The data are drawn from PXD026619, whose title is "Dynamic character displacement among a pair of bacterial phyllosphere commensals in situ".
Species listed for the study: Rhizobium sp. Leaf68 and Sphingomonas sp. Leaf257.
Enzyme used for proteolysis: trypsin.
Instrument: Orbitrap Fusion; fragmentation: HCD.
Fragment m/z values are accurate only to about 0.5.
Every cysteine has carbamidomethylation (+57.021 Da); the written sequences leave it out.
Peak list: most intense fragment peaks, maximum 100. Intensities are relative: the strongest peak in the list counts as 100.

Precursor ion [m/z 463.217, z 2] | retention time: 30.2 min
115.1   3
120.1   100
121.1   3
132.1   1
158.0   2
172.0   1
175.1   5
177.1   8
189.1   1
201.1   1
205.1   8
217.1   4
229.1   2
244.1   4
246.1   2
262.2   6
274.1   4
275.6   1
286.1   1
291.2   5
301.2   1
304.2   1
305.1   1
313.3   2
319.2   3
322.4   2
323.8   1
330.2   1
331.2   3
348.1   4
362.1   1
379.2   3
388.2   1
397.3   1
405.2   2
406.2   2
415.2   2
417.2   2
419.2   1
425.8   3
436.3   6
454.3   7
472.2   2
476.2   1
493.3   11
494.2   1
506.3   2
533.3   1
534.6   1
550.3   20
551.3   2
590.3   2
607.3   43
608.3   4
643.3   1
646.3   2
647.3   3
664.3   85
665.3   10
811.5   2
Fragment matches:
175.1,y1 +R
379.2,y3 +GF
436.3,y4 +G
493.3,y5 +G
550.3,y6 +G
607.3,y7 +G
664.3,y8 +G
406.2,y9(2+) +F
115.1,b2 +GG
262.2,b3 +F
319.2,b4 +G
158.0,y1-NH3
647.3,y8-NH3
244.1,b3-H2O
415.2,b6-H2O
472.2,b7-H2O
291.2,a4
454.3,prec-H2O(2+)
120.1,Imm-F
494.2,y5 iso1
551.3,y6 iso1
608.3,y7 iso1
665.3,y8 iso1
Putative peptide: GGFGGGGGGFR [99%]
Modifications: none
Monoisotopic mass: 924.4202 Da
From protein: Cold-shock protein (NS258_11310, A0A147J7E7)
Location: 70-80
Neutral mass: 924.419 Da